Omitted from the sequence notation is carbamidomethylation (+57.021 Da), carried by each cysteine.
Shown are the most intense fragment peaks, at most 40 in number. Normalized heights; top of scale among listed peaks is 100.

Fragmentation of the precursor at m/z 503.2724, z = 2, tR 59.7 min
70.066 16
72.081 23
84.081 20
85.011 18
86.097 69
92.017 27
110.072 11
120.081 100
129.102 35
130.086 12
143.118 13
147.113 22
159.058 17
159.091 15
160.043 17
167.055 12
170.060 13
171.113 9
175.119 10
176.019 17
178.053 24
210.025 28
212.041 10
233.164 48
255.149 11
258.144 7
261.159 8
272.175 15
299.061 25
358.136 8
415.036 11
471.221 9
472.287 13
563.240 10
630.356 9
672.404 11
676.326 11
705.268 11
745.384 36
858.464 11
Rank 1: FIDNQLQK (0.99)
Modified residues: none
Molecular formula: C45H72N12O14
Monoisotopic mass: 1004.5291 Da
Error: +1.1 ppm
Intensity explained: 50%
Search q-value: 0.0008
Observed mass: 1004.530 Da
Order not shown by the fragments: N4-Q7
Interpreted peaks:
mz,ion
84.081,imm. K-NH3
86.097,imm. L/I
120.081,imm. F
129.102,y1-H2O
130.086,y1-NH3
147.113,y1
233.164,a2
258.144,y2-NH3
261.159,b2
358.136,internal DNQ
471.221,internal IDNQ
630.356,y5
745.384,y6
858.464,y7

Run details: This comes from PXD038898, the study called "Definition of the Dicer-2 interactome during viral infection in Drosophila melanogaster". The sample derives from Drosophila melanogaster. Sample conditions: material: whole adult flies; extract: anti-GFP immunoprecipitate. Digested with trypsin. The instrument in this experiment was Q Exactive.